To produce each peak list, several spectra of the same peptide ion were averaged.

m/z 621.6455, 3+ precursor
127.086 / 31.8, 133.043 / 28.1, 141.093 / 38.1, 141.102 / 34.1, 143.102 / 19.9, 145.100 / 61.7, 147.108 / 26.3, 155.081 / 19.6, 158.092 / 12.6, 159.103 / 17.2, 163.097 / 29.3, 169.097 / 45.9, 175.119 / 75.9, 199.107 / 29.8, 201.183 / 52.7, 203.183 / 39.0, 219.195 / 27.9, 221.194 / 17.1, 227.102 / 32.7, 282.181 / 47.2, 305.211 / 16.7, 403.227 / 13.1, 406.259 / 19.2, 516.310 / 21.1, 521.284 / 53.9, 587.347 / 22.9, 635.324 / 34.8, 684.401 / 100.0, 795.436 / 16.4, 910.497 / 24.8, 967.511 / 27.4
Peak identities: 175.119 is y1; 403.227 is y3; 516.310 is y4; 587.347 is y5; 684.401 is y6; 910.497 is y8; 967.511 is y9; 406.259 is b1; 521.284 is b2; 635.324 is b3; 158.092 is y1-NH3; 795.436 is y7-H2O; 127.086 is int. GP-CO; 141.102 is int. PA-CO; 155.081 is int. GP; 169.097 is int. PA; 199.107 is int. PE-CO; 227.102 is int. PE; 282.181 is int. PAL; 133.043 is immonium C(cam); 305.211 is tag ion
Call: (itraq8)-TDNTC(cam)GPEPALVER
Conf.: 99%
Alternatives: none
Molecular formula: C70[13C]7H127N22[15N]O28S
Calculated mass: 1861.9147 Da
Intensity explained: 68%
Cleavages seen: 10 of 13
Order taken from the database: T4-C5, P7-E8, V12-E13

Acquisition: In terms of species, the sample is from Arabidopsis thaliana. The experiment used HCD for fragmentation.